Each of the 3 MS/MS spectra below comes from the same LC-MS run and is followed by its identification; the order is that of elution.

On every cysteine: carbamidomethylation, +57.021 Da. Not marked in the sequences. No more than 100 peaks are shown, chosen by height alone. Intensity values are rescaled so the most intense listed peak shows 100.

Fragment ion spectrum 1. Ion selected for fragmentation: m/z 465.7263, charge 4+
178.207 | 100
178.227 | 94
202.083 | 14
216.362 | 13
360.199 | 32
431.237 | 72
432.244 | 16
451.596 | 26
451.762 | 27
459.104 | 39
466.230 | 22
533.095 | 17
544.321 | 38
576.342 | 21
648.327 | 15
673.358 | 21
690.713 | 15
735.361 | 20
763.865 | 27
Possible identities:
1) YGICAHENK[+114.0429]ELANAR, fairly high, 90%
Molecular formula: C77H122N26O26S
Monoisotopic mass: 1858.8744 Da
Cleavages seen: 6 of 14
Protein match: Palmitoyltransferase ZDHHC13 (ZDHHC13, Q8IUH4)
Protein's organism: Homo sapiens
Observed mass: 1858.876 Da
Peak labels: y3 (360.199), y4 (431.237), y5 (544.321), y6 (673.358), y10 2+ (648.327), y12 2+ (763.865), y4 isotope (432.244)

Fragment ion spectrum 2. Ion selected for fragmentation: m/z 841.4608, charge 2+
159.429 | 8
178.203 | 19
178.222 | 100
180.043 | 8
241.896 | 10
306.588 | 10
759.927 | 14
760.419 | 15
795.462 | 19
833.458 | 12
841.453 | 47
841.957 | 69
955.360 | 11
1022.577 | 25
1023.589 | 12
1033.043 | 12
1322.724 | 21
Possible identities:
1) YPVNSVNILK[+114.0429]AHGR, fairly high, 90%
Molecular formula: C74H120N24O21
Monoisotopic mass: 1680.9060 Da
Cleavages seen: 4 of 13
Protein match: T-complex protein 1 subunit alpha (TCP1, P17987)
Protein's organism: Homo sapiens
Observed mass: 1680.907 Da
Peak labels: y6 (795.462), y8 (1022.577), y11 (1322.724), y13 2+ (759.927), y8 isotope (1023.589)

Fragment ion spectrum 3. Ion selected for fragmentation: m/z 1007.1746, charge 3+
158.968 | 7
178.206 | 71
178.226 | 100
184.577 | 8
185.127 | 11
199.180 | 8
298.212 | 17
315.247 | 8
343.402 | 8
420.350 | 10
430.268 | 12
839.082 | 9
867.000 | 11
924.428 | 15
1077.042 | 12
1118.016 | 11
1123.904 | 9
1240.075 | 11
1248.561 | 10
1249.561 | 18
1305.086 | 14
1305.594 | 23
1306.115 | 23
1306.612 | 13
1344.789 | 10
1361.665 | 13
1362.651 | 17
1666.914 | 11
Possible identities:
1) AILILDNDGDRLFAK[+114.0429]YYDDTYPSVK, fairly high, 90%
Molecular formula: C137H207N33O44
Monoisotopic mass: 3018.4975 Da
Cleavages seen: 6 of 24
Protein match: Coatomer subunit zeta-1 (COPZ1, P61923)
Protein's organism: Homo sapiens
Observed mass: 3018.502 Da
Peak labels: y4 (430.268), y8 (924.428), y20 2+ (1248.561), y21 2+ (1305.086), y22 2+ (1361.665), b2 (185.127), b3 (298.212), y20-NH3 2+ (1240.075), y21 2+ isotope (1305.594)

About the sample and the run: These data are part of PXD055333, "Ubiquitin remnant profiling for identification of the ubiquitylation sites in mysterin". Biological source: Homo sapiens. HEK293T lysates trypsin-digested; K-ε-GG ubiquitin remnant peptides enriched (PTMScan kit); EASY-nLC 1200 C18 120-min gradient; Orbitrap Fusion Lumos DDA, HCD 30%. Enzyme: trypsin. Peptides were fragmented with HCD and the spectra were recorded on Orbitrap Fusion Lumos.